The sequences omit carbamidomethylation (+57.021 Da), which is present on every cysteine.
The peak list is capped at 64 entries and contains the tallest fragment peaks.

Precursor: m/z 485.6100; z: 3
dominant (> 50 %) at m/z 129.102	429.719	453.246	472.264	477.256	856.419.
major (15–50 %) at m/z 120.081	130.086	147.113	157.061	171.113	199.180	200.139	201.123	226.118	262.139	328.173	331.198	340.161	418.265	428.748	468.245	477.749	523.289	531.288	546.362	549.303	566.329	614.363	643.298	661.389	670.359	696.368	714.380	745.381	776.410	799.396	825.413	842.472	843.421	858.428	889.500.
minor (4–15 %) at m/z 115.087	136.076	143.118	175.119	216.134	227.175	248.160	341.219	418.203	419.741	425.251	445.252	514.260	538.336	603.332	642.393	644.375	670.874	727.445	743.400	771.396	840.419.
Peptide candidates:
#1 PQNLLIDDKGTIK, probability 0.99
Monoisotopic mass: 1453.8140 Da
Mass error: -4.0 ppm
Explained intensity: 35%
Backbone bonds with an ion: 9 of 12
Organism: Homo sapiens
Neutral mass: 1453.808 Da
Fragment ions:
- 129.102: y1-H2O
- 453.246: b4
- 776.410: y7
- 201.123: y4-NH3^2
- 340.161: b3
- 226.118: b2
- 147.113: y1
- 889.500: y8
- 130.086: y1-NH3
- 566.329: b5
- 418.265: y4
- 331.198: y6^2
- 661.389: y6
- 549.303: b5-NH3
- 546.362: y5
- 670.874: y12-NH3^2
- 538.336: a5
- 341.219: internal-NLL
- 445.252: y8^2
- 425.251: a4

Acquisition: Taxon: Homo sapiens. Protease for the digest: trypsin. The spectra were recorded with HCD fragmentation.